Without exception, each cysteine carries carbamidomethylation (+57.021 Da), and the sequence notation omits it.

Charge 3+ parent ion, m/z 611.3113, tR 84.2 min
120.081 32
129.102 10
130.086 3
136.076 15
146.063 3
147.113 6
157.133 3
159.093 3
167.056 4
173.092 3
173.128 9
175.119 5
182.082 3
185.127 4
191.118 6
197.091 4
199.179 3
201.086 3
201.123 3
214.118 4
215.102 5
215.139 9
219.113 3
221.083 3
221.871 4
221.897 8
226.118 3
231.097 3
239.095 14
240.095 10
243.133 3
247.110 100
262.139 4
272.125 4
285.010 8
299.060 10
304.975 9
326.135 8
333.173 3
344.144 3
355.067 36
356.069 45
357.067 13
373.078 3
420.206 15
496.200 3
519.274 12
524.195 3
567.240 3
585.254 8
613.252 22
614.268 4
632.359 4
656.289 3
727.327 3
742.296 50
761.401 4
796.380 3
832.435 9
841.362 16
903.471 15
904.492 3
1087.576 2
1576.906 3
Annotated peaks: 147.113: y1 | 262.139: y2 | 333.173: y3 | 420.206: y4 | 519.274: y5 | 632.359: y6 | 761.401: y7 | 832.435: y8 | 903.471: y9 | 215.102: b2 | 344.144: b3 | 129.102: y1-H2O | 130.086: y1-NH3 | 197.091: b2-H2O | 326.135: b3-H2O | 585.254: b6-H2O | 656.289: b7-H2O | 727.327: b8-H2O
Proposed peptides:
* (ac)-ATESTAAAAIAAELVSADK (prob. 99%)
Mods: acetylation on the N-terminus; Chemical formula: C77H130N20O31; Calculated monoisotopic mass: 1830.9211 Da; Matched intensity: 19%; Backbone bonds with an ion: 11 of 18; From protein: Nuclear autoantigenic sperm protein (Nasp, Q99MD9); Location: 2-20; Taxon: Mus musculus; Stretches of unproven order: A1-T2, S4-I10

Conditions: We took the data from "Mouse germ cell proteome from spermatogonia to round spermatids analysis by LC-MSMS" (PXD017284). Derived from Mus musculus. Experimental condition: material: male germ cells; fraction: fraction 1. The proteins were cleaved with trypsin. The measurements used Q Exactive HF as the mass spectrometer and HCD for fragmentation.